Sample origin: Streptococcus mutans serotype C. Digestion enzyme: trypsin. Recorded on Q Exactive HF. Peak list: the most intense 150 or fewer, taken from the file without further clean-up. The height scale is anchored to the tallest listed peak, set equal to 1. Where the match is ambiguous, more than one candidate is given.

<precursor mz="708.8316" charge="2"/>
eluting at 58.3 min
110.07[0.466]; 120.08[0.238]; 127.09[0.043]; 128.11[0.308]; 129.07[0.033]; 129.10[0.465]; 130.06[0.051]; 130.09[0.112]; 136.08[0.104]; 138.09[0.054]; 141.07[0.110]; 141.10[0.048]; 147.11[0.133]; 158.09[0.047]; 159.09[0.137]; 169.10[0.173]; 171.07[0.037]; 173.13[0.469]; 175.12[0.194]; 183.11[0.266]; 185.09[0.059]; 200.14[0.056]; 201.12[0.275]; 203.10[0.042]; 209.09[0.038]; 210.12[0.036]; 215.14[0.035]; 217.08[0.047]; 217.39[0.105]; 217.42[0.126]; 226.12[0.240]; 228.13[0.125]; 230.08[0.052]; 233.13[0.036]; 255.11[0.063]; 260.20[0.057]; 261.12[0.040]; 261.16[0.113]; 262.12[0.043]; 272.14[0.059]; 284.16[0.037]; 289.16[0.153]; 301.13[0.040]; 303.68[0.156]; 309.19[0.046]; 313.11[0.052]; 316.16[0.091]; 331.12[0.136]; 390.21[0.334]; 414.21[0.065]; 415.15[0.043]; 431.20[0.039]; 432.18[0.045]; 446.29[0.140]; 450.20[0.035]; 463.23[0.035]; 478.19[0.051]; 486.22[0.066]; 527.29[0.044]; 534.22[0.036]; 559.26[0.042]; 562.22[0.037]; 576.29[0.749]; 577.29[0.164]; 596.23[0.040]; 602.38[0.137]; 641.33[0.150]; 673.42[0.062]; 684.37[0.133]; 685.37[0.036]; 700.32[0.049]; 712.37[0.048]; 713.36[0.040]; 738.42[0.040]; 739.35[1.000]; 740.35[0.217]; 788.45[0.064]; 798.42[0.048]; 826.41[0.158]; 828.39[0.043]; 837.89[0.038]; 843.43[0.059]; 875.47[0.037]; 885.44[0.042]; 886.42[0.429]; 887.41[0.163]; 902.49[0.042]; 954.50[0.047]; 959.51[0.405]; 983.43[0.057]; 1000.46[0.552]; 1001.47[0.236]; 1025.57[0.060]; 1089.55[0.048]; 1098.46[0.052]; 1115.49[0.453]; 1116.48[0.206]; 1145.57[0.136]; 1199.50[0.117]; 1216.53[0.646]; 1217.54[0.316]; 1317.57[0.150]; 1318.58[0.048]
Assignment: VTTDNFYWTNR
Estimated probability: 0.99
Runners-up: none in contention
Formula: C64H89N17O20; Theoretical neutral mass: 1415.6470 Da; Species: Streptococcus mutans; Neutral mass: 1415.649 Da
Fragment annotation: 120.08 -> F immonium, 136.08 -> Y immonium, 158.09 -> y1-17, 159.09 -> W immonium, 173.13 -> a2, 175.12 -> y1, 183.11 -> b2-18, 185.09 -> internal TT-18, 201.12 -> b2, 203.10 -> internal TT, 217.08 -> internal TD, 230.08 -> internal DN, 262.12 -> internal NF, 272.14 -> y2-17, 284.16 -> b3-18, 289.16 -> y2, 313.11 -> internal TDN-18, 331.12 -> internal TDN, 390.21 -> y3, 432.18 -> internal TTDN, 478.19 -> internal TDNF, 559.26 -> y4-17, 576.29 -> y4, 577.29 -> y4 M+1, 700.32 -> parent-17^2, 739.35 -> y5, 740.35 -> y5 M+1, 886.42 -> y6, 983.43 -> y7-17, 1000.46 -> y7, 1001.47 -> y7 M+1, 1098.46 -> y8-17, 1115.49 -> y8, 1116.48 -> y8 M+1, 1199.50 -> y9-17, 1216.53 -> y9, 1217.54 -> y9 M+1